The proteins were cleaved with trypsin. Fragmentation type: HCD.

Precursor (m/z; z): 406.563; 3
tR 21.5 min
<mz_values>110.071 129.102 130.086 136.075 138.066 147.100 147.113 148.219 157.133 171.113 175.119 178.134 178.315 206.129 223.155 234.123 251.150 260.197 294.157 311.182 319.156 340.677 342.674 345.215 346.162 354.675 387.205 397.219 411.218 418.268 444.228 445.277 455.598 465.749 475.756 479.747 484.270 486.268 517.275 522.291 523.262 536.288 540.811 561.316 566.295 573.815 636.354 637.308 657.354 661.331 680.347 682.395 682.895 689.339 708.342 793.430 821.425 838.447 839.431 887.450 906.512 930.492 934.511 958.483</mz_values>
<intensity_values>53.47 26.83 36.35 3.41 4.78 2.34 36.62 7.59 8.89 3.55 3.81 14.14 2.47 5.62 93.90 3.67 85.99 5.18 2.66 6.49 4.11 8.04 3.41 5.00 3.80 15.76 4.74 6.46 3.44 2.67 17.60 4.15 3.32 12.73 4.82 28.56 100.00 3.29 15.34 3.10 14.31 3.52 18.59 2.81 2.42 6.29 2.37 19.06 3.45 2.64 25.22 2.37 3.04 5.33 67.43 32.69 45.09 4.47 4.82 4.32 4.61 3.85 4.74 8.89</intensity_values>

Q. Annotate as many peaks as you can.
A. 147.113 y1 | 260.197 y2 | 445.277 y4 | 657.354 y6 | 484.270 y9^2 | 540.811 y10^2 | 251.150 b2 | 387.205 b7^2 | 887.450 b8 | 444.228 b8^2 | 958.483 b9 | 479.747 b9^2 | 536.288 b10^2 | 129.102 y1-18 | 130.086 y1-17 | 475.756 y9-17^2 | 223.155 a2 | 930.492 a9 | 311.182 internal PGR | 523.262 internal PGRPD | 637.308 internal PGRPDN | 110.071 imm H

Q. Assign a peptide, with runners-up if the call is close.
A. HLPGRPDNAIK
Assignment confidence: near certain, 99%

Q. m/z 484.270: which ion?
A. It is y9^2 at m/z 484.270: the last 9 residues (PGRPDNAIK), charge 2+.

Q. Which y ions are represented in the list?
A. y1, y2, y4, y6, y9 and y10.

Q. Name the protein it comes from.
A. BY PROTMAP: gi|472585203|gb|EMS22769.1| transcriptional activator Myb [Rhodosporidium toruloides NP11] gi|647400030|emb|CDR45123.1| RHTO0S10e05248g1_1 [Rhodosporidium toruloides] (FGENESH: predicted gene_6.187, A0A0K3CCE1, Rhodotorula toruloides), residues 140 to 150 (other genes whose proteins hold it: 3).